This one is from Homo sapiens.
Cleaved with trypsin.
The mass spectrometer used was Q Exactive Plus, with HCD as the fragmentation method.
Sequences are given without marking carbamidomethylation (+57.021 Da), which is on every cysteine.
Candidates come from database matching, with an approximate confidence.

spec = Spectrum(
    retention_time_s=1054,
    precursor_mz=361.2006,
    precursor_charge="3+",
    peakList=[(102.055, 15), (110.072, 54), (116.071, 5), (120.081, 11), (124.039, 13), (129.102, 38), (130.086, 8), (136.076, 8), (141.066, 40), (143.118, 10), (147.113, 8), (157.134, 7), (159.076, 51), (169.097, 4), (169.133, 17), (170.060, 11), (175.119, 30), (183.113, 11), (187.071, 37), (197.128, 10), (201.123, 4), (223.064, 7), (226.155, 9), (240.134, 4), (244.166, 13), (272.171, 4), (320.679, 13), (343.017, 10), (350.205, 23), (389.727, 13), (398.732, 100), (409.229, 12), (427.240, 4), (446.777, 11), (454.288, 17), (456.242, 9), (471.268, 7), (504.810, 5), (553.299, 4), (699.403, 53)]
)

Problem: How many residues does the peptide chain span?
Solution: The peptide is 10 residues long.

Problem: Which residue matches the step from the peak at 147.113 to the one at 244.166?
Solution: Taking the difference yields 97.053, in agreement with proline (P), residue mass 97.053.

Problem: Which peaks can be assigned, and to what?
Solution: 147.113: y1, 244.166: y2, 699.403: y6, 350.205: y6^2, 398.732: y7^2, 187.071: b2, 129.102: y1-H2O, 130.086: y1-NH3, 226.155: y2-H2O, 456.242: y4-H2O, 389.727: y7-H2O^2, 159.076: a2, 169.133: internal VP-CO, 197.128: internal VP, 553.299: internal PPKET, 102.055: immonium E

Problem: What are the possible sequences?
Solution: GEVPPKETPK (99%)

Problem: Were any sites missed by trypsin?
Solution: Total missed: 1 (after K6).